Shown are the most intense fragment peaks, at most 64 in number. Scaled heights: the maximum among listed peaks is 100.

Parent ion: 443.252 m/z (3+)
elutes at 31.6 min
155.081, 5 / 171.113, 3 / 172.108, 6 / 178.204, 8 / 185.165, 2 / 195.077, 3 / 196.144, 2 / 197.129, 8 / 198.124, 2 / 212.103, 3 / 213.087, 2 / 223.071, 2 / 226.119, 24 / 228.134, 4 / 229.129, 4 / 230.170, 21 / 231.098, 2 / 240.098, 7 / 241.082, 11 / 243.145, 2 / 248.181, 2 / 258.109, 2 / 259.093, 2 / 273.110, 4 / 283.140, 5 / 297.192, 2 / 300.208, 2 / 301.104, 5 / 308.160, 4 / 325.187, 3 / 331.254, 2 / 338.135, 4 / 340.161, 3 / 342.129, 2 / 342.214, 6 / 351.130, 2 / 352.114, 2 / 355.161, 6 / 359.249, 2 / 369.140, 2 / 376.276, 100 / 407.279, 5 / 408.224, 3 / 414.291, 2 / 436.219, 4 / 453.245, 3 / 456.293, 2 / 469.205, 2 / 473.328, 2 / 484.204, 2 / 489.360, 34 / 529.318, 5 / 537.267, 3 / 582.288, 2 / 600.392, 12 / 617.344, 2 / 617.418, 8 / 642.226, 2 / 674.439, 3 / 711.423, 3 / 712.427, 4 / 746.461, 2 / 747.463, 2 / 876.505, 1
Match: LGGPQEEQIK(+229.16) (confident)
Mods: a TMT 6/10/11-plex tag on K10 | Molecular formula: C55[13C]4H99N14[15N]O19 | Calculated monoisotopic mass: 1326.7346 Da | Bonds covered: 8 of 9 | Species: Mus musculus | Measured neutral mass: 1326.734 Da | Residues the ladder does not order: L1-G2
Assigned peaks:
  376.28 y1
  489.36 y2
  226.12 int(PQ)
  230.17 cleaved tag
  600.39 y3-NH3
  241.08 int(EE-H2O)
  617.42 y3
  240.10 int(QE-H2O)
  355.16 int(PQE)
  283.14 int(GPQ)
  155.08 int(GP)
  228.13 b3
  436.22 b5-NH3
  212.10 int(GGP)
  325.19 b4
  340.16 int(GGPQ)
  453.25 b5
  171.11 b2
  359.25 y1-NH3
  582.29 b6
  297.19 a4
  258.11 int(QE)
  198.12 int(PQ-CO)
  259.09 int(EE)
  746.46 y4
  231.10 int(EE-CO)
  484.20 int(PQEE)

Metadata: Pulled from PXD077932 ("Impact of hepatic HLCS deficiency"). The sample comes from Mus musculus. The protease here was trypsin. Tandem mass spectra were obtained on Orbitrap Fusion Lumos by means of HCD fragmentation.